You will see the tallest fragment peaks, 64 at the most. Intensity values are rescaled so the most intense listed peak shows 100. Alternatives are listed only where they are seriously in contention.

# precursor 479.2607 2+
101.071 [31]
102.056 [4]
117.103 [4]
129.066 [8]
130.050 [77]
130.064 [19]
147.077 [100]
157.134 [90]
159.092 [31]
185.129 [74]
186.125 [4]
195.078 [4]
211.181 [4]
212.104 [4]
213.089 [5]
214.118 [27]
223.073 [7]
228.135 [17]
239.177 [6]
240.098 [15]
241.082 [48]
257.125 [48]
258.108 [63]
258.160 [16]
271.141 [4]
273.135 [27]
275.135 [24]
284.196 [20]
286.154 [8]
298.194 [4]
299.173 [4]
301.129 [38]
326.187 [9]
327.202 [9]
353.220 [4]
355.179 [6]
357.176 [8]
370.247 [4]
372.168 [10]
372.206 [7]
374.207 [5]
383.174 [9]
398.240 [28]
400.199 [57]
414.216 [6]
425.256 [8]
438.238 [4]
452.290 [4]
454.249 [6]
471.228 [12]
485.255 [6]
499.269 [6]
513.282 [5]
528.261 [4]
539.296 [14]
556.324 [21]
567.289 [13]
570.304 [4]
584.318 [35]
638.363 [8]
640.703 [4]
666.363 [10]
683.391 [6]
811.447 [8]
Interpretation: WNVLGLQGA
Confidence in the match: near certain
Modifications: none
Theoretical neutral mass: 956.5080 Da
Share of listed intensity explained: 43%
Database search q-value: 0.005
Observed mass: 956.507 Da
Termini: one end was not made by the enzyme
Residues whose order the peaks leave open: W1-N2, G8-A9
Peaks accounted for: 101.071 = imm(Q), 129.066 = y2-H2O, 147.077 = y2, 159.092 = imm(W), 257.125 = y3-H2O, 258.108 = y3-NH3, 273.135 = a2, 275.135 = y3, 284.196 = LGL internal, 299.173 = GLQ internal, 301.129 = b2, 327.202 = NVL internal, 372.206 = a3, 383.174 = b3-NH3, 400.199 = b3, 513.282 = b4, 570.304 = b5, 666.363 = b6-NH3, 683.391 = b6, 811.447 = b7

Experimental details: Sample: Homo sapiens. Sample details: strain: HEK293T; material: cells, anti-FLAG immunoprecipitate (DVL3 gel band); genotype: FLAG-DVL3 overexpression; treatment: PKCδ co-expression; extract: unenriched digest. The proteins underwent trypsin digestion. Run on LTQ Orbitrap Elite, fragmented with HCD.